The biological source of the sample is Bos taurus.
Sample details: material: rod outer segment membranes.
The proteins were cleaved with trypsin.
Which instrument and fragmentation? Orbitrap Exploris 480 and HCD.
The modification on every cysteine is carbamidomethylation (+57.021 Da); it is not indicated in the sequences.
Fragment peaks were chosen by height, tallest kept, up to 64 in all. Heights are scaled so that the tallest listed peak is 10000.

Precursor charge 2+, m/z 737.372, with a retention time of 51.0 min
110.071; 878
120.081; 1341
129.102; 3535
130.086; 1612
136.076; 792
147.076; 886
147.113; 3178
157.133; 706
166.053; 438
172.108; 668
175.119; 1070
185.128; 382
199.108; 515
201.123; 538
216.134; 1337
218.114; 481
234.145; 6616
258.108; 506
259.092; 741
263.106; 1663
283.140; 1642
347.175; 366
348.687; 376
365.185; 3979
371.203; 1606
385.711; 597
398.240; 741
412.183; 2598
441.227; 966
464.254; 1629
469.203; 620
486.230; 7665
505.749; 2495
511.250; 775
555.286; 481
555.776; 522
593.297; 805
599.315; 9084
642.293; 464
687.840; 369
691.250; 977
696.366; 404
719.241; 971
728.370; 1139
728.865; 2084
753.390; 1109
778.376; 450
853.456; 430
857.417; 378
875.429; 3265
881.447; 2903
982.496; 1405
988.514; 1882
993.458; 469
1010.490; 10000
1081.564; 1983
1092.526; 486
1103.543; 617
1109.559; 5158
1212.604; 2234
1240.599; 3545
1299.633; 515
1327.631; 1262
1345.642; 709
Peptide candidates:
* RVDDIPGQEVMSK | very high
PTMs: none
Formula: C61H104N18O22S
Monoisotopic mass: 1472.7293 Da
Intensity explained: 85%
Bond coverage: 10 of 12
Source protein: Retinol-binding protein 3 (RBP3, P12661)
Organism: Bos taurus
Termini: one end was not made by the enzyme
Peak assignments: [(1010.49, "b9"), (599.32, "b5"), (486.23, "b4"), (234.15, "y2"), (1109.56, "b10"), (365.19, "y3"), (1240.60, "b11"), (129.10, "y1-H2O"), (875.43, "y8"), (147.11, "y1"), (881.45, "b8"), (412.18, "int(PGQE)"), (505.75, "b9(2+)"), (1212.60, "a11"), (728.87, "precursor-NH3(2+)"), (1081.56, "a10"), (988.51, "y9"), (283.14, "int(PGQ)"), (464.25, "y4"), (130.09, "y1-NH3"), (371.20, "b3"), (982.50, "a9"), (216.13, "y2-H2O"), (1327.63, "b12"), (728.37, "precursor-H2O(2+)"), (753.39, "b7"), (441.23, "b8(2+)"), (593.30, "y5"), (511.25, "int(PGQEV)"), (469.20, "b4-NH3"), (1103.54, "y10"), (1299.63, "y12-H2O"), (258.11, "int(QE)"), (1092.53, "b10-NH3"), (555.29, "b10(2+)"), (993.46, "b9-NH3"), (642.29, "int(PGQEVM)"), (778.38, "y7"), (853.46, "a8"), (696.37, "b6"), (857.42, "y8-H2O"), (348.69, "b6(2+)"), (347.18, "y3-H2O")]